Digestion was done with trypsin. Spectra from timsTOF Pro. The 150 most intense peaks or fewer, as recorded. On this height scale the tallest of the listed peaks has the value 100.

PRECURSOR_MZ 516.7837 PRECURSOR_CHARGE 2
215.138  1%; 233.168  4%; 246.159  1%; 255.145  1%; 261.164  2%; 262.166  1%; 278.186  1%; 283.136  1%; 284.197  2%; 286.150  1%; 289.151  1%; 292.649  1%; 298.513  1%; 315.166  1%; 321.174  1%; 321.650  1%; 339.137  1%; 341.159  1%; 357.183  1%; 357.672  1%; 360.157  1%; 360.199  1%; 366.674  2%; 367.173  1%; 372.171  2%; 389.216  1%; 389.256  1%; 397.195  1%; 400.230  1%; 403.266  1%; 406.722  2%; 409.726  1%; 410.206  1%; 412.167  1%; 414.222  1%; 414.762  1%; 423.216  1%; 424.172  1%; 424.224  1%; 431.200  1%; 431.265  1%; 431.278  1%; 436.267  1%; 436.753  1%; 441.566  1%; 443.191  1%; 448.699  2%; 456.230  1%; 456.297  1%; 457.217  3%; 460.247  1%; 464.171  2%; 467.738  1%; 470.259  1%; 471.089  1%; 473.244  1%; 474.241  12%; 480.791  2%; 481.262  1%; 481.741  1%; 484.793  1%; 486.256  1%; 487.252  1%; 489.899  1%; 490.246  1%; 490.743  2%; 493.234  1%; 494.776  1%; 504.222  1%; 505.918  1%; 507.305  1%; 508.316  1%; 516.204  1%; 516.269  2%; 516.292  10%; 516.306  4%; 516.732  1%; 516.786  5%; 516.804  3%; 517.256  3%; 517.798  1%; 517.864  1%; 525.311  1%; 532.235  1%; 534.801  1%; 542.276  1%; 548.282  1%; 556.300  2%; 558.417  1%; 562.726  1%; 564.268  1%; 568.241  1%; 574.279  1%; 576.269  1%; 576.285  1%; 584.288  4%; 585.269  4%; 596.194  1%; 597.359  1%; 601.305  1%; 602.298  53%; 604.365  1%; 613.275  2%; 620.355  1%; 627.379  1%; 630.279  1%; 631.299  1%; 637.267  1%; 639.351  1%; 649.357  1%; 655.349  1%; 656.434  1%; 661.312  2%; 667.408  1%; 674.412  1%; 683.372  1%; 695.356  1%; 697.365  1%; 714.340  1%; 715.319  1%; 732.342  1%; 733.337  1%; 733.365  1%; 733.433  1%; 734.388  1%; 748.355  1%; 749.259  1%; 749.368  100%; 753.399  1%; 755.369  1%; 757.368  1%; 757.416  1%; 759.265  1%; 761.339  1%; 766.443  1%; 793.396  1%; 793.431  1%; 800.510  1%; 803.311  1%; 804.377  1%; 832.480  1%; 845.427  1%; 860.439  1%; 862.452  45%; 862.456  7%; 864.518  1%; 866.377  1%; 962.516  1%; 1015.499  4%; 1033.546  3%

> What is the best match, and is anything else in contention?
AVIFQNNAR
P(correct): 99%

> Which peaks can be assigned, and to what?
y6	749.368
y5	602.298
y7	862.452
y4	474.241
prec(2+)	516.786
y5-NH3	585.269
y4-NH3	457.217
b3	284.197
y6-NH3(2+)	366.674
y6-NH3(2+)+i	367.173
b6-H2O	655.349
y6-NH3	732.342
a4	403.266
y8(2+)	481.262
y7-NH3	845.427
y3	360.199
y4-H2O	456.230
int(IFQ)	389.216
b4	431.265
int(FQNN)	504.222
y7-NH3(2+)	423.216
y2	246.159

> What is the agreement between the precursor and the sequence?
Calc. m/z 516.7829, error +1.6 ppm.

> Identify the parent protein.
Integrin subunit alpha M (ITGAM, A0AAA9TSI5), residues 24 to 32.

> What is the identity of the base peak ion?
The identity of the m/z 749.368 peak is y6: the last 6 residues (FQNNAR), charge 1+.